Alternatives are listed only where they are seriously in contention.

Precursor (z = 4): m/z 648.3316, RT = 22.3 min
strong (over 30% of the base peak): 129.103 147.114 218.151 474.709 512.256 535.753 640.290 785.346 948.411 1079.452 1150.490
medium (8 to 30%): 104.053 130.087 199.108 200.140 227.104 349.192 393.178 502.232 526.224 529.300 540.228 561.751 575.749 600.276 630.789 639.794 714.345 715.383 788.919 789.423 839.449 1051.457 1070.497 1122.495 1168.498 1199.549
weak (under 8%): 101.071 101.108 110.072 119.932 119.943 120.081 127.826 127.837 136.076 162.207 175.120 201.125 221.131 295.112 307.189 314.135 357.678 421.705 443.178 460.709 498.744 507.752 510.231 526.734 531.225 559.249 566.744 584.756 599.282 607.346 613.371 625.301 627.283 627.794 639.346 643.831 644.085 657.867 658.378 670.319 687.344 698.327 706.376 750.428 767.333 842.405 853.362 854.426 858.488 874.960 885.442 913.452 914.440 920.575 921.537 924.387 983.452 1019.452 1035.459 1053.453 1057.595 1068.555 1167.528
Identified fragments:
ion	m/z
y1 +R	175.120
y5	613.371
y5++	307.189
y6 +H	750.428
y9 +HGL	1057.595
y9++	529.300
y11++ +GV	607.346
y12++ +T	657.867
y13++ +D	715.383
y14++ +F	788.919
y15++ +T	839.449
y16++ +A	874.960
b6	714.345
b6++	357.678
b7 +Q	842.405
b7++	421.705
b8 +A	913.452
b9++ +T	507.752
y13-H2O++	706.376
b9-H2O++	498.744
a8	885.442
p-H2O++++	643.831
p-NH3++++	644.085
immonium Q	101.071
immonium H	110.072
immonium F	120.081
y14++ isotope	789.423
Assignment: IREEGEQATFDTGVHGLHPELVR (prob. 0.90)
Modifications: none
Monoisotopic mass: 2589.2936 Da
Precursor mass error: +1.4 ppm
Explained intensity: 11%
Bonds covered: 11 of 22
Neutral mass: 2589.297 Da

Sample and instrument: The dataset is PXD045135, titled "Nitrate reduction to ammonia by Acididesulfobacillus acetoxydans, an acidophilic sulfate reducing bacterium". organism=Acididesulfobacillus acetoxydans. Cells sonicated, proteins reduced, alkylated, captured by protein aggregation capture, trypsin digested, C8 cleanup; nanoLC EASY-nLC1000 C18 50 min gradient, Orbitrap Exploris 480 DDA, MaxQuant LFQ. Recorded for this sample: strain: DSM 29876; material: cells; medium: anoxic basal medium with glycerol and yeast extract; time: mid-exponential phase; treatment: sulfate as electron acceptor (20 mM sulfate). The protease here was trypsin. How were the spectra acquired? On Orbitrap Exploris 480, using HCD.